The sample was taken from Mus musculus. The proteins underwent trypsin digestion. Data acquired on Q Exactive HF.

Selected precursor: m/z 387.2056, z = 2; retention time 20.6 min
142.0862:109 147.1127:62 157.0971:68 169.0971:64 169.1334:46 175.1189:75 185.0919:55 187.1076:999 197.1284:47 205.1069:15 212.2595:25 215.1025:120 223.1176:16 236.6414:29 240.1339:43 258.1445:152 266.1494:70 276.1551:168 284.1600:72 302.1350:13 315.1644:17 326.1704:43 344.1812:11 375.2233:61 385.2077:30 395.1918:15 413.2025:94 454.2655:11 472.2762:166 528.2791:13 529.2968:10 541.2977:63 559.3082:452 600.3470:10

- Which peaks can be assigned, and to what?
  {"y1": 147.1127, "internal-SP-28": 157.0971, "internal-PV-28": 169.1334, "internal-SP": 185.0919, "a2": 187.1076, "internal-PV": 197.1284, "b2": 215.1025, "y4^2+": 236.6414, "y2-18": 258.1445, "internal-VSP-18": 266.1494, "y2": 276.1551, "internal-VSP": 284.1600, "b3": 302.1350, "internal-PVE": 326.1704, "y3": 375.2233, "internal-SPVE": 413.2025, "y4-18": 454.2655, "y4": 472.2762, "y5-18": 541.2977, "y5": 559.3082}

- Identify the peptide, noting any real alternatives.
  1. DVSPVEK - very strong, 99%